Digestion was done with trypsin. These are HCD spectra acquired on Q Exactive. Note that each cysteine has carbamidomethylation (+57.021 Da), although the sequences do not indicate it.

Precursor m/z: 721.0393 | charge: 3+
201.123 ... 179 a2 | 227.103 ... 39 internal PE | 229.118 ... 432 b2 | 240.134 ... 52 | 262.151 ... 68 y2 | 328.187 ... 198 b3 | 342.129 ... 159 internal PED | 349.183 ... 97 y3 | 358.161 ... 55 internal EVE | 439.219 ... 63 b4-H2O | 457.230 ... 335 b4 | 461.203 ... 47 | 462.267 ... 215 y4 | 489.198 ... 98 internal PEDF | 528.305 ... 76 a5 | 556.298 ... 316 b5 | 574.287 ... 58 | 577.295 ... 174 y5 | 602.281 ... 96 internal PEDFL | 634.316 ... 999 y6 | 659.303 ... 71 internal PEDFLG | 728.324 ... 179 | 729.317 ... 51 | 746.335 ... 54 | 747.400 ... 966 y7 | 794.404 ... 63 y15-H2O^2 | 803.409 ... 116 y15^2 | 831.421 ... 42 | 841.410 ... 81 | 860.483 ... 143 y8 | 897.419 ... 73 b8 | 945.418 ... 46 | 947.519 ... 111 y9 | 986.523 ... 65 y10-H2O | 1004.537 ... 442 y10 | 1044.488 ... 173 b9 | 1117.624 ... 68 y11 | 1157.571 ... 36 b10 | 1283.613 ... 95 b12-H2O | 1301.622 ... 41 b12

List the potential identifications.
VEVEVPEDFLGSIIGDLSSR (confidence 0.99)

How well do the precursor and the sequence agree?
m/z (calc) = 721.0390; error = +0.5 ppm.

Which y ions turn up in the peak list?
y2, y3, y4, y5, y6, y7, y8, y9, y10, y11 and y15.

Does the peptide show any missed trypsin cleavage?
Count: 0.

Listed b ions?
b2, b3, b4, b5, b8, b9, b10 and b12.